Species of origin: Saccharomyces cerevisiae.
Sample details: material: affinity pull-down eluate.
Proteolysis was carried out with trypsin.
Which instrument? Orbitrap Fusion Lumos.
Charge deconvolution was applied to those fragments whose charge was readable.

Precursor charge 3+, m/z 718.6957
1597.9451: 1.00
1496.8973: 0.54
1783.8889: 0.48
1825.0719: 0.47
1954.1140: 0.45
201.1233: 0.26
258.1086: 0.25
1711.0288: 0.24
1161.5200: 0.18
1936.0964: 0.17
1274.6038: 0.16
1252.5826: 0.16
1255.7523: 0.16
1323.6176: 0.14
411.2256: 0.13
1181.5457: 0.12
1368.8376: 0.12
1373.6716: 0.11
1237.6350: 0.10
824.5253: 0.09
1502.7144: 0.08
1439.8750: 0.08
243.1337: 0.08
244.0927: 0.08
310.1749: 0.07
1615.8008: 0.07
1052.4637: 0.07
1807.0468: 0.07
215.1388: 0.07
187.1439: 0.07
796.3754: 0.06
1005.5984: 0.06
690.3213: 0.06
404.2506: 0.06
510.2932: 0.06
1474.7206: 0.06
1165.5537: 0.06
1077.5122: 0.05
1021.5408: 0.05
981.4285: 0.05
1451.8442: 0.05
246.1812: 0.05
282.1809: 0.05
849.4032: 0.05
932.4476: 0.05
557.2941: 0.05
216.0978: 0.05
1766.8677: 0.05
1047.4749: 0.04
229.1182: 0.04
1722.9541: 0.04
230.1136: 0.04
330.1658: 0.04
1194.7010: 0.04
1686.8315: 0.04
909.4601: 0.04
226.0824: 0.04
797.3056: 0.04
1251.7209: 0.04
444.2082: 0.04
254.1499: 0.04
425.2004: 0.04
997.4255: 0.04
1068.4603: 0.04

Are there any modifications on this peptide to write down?
None to report.

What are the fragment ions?
310.1749 y2 +YK; 425.2004 y3 +D; 690.3213 y5 +HQ; 932.4476 y7 +EL; 1047.4749 y8 +D; 1161.5200 y9 +N; 1274.6038 y10 +L; 1373.6716 y11 +V; 1502.7144 y12 +E; 1615.8008 y13 +L; 1686.8315 y14 +A; 1783.8889 y15 +P; 258.1086 b3 +GAE; 1766.8677 y15-NH3; 230.1136 a3; 282.1809 int. LPA; 411.2256 int. AELP; 510.2932 int. PALEV

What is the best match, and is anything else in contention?
GAELPALEVLNDELHQDYK
P(correct): 0.99
Other candidates: none close

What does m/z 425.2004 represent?
The signal at m/z 425.2004 is annotated y3: the last 3 residues (DYK), charge 1+.

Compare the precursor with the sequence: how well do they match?
Theoretical m/z 718.6953; mass error +0.6 ppm.

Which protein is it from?
Protein interacting with Hsp90 1 (PIH1, P38768), residues 165 to 183.

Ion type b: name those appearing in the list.
b3.